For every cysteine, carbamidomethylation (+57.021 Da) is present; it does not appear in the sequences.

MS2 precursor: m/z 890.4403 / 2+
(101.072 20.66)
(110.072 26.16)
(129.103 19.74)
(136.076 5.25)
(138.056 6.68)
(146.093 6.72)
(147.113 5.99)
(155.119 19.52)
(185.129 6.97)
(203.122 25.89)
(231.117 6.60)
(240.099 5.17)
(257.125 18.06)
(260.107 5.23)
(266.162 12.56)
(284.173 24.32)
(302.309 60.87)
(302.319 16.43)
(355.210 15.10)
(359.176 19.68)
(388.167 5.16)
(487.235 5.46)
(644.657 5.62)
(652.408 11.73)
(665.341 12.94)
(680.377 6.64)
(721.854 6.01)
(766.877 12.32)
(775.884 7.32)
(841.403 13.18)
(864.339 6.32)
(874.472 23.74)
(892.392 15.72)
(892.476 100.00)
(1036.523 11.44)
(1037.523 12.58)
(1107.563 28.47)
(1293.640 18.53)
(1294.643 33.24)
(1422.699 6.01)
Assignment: VMQQWAENKFYAHK (0.99)
Mods: none
Elemental formula: C82H118N22O21S
Error: +5.5 ppm
Matched intensity: 43%
Bond coverage: 9 of 13
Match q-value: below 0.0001
From protein: NLR family pyrin domain containing 8 (NLRP8, E1BL33)
Protein positions: 225-238
Organism: Bos taurus
Precursor neutral mass: 1778.866 Da
Order taken from the database: V1-M2, E7-K9, F10-Y11
Labelled peaks:
101.072  immonium Q
110.072  immonium H
129.103  y1-H2O
136.076  immonium Y
147.113  y1
203.122  a2
231.117  b2
266.162  y2-H2O
284.173  y2
355.210  y3
359.176  b3
388.167  int MQQ
487.235  b4
665.341  y5
766.877  y12-NH3^2
1036.523  y8
1037.523  y8 iso1
1107.563  y9
1293.640  y10

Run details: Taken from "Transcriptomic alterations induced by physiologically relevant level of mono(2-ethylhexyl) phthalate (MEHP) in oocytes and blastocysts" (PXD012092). The sample derives from Bos taurus. Experimental condition: material: in vitro matured oocytes (pool of 200). The sample was digested using trypsin. Instrument used: Q Exactive.